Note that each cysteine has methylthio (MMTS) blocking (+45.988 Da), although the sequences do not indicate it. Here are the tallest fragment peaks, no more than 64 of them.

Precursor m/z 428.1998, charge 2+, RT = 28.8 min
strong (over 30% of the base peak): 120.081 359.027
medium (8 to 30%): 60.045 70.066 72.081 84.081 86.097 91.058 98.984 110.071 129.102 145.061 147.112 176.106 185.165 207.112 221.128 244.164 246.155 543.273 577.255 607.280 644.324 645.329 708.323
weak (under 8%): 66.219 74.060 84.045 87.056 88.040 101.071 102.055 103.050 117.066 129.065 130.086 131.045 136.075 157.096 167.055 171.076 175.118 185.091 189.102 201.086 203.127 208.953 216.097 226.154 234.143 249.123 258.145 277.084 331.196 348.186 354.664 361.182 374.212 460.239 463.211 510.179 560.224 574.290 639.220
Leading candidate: FTM(ox)ESPK
How sure: confident
Modifications: oxidation on M3
Elemental formula: C37H58N8O13S
Precursor error: +0.7 ppm
Intensity explained: 48%
Bonds covered: 6 of 6
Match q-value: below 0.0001
Annotated peaks: imm. F 120.081 | imm. K-NH3 84.081 | imm. P 70.066 | a2 221.128 | y2 244.164 | y1-H2O 129.102 | y6-CH4SO 644.324 | y6 708.323 | y5 607.280 | y1 147.112 | imm. S 60.045 | y5-CH4SO 543.273 | y3 331.196 | imm. E-H2O 84.045 | y1-NH3 130.086 | b2 249.123 | y6 2+ 354.664 | imm. E 102.055 | y4 460.239 | imm. T 74.060 | y2-H2O 226.154

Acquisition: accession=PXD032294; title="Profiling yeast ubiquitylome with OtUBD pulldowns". The biological material was derived from Saccharomyces cerevisiae. Conditions of this sample: material: whole cell lysate, affinity pulldown eluate; medium: YPD; time: mid-exponential phase. Protein digestion was performed with trypsin. Instrument of acquisition: Q Exactive.